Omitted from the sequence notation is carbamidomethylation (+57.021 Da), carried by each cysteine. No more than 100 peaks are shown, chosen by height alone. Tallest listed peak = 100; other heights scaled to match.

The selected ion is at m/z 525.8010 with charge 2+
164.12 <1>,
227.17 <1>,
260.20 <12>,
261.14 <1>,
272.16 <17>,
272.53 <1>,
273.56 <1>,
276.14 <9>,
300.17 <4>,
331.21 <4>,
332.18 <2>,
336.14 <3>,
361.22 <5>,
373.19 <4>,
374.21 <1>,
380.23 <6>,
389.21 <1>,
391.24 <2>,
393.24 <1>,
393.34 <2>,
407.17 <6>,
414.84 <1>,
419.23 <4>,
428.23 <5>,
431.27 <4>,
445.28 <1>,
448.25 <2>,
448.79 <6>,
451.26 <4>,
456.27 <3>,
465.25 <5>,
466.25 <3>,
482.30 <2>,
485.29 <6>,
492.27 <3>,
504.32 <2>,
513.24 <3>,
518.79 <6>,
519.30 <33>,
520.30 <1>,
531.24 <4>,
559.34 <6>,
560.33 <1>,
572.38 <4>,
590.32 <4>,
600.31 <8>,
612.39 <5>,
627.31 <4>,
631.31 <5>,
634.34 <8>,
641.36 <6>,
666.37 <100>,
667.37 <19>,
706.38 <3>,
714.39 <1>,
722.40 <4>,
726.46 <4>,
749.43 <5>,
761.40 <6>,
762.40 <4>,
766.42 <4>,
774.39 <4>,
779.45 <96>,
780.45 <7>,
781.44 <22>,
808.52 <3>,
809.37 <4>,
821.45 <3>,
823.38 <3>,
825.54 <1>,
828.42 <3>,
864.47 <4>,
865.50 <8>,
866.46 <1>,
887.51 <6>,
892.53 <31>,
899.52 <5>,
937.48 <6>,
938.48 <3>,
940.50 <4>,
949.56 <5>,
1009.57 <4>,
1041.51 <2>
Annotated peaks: y2 +LK = 260.20; y3 +M = 391.24; y4 +G = 448.25; y5 +A = 519.30; y6 +F = 666.37; y7 +L = 779.45; y8 +I = 892.53; y9 +G = 949.56; b3 +TGI = 272.16; y3-NH3 = 374.21; FAG internal = 276.14; AGML internal = 373.19; FAGM internal = 407.17; ILFA internal = 445.28; y5 isotope = 520.30; y6 isotope = 667.37; y7 isotope = 780.45
Sequences that fit:
  TGILFAGMLK 0.99
Modifications: none; Chemical formula: C49H83N11O12S; Calculated monoisotopic mass: 1049.5943 Da; Intensity explained: 57%; Cleavages seen: 8 of 9; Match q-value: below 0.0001; Neutral mass: 1049.587 Da

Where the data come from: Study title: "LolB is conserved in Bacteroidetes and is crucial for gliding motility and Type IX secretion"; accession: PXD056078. Sample source (organism): Flavobacterium johnsoniae. The sample was digested using trypsin. Data were collected on timsTOF Pro.